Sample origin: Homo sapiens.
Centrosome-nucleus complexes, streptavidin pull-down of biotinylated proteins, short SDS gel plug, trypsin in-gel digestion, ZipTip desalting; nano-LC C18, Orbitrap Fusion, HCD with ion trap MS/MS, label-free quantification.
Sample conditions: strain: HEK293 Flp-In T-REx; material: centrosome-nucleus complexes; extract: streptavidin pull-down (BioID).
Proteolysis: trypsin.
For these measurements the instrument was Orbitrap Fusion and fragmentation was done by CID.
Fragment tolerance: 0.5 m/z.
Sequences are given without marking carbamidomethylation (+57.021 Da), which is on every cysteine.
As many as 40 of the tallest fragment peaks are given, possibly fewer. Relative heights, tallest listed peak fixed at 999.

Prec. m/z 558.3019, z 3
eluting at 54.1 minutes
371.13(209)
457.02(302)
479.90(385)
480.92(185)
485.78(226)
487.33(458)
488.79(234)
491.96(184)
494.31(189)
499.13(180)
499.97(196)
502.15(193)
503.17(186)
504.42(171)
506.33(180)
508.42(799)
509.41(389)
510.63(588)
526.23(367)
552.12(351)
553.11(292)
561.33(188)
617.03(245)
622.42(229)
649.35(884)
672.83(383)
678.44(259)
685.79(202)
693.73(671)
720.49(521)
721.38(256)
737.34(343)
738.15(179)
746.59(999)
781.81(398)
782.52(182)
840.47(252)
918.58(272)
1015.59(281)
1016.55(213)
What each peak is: 494.31 -> y4; 720.49 -> y6 +PE; 918.58 -> y8 +PT; 1015.59 -> y9 +P; 508.42 -> y9^2; 552.12 -> y10^2 +S; 693.73 -> y13^2 +PSV; 737.34 -> y14^2 +S; 491.96 -> y14^3; 526.23 -> b11^2; 721.38 -> y6 13C; 1016.55 -> y9 13C
Top candidate: ISSPSVSPPTPEPLHK (probable)
PTMs: none; Monoisotopic mass: 1671.8832 Da; Error: +0.4 ppm; Share of listed intensity explained: 34%; Protein match: Transcription initiation factor TFIID subunit 3 (TAF3, Q5VWG9); Protein positions: 492-507; Taxon: Homo sapiens; Cleavage: one end was not made by the enzyme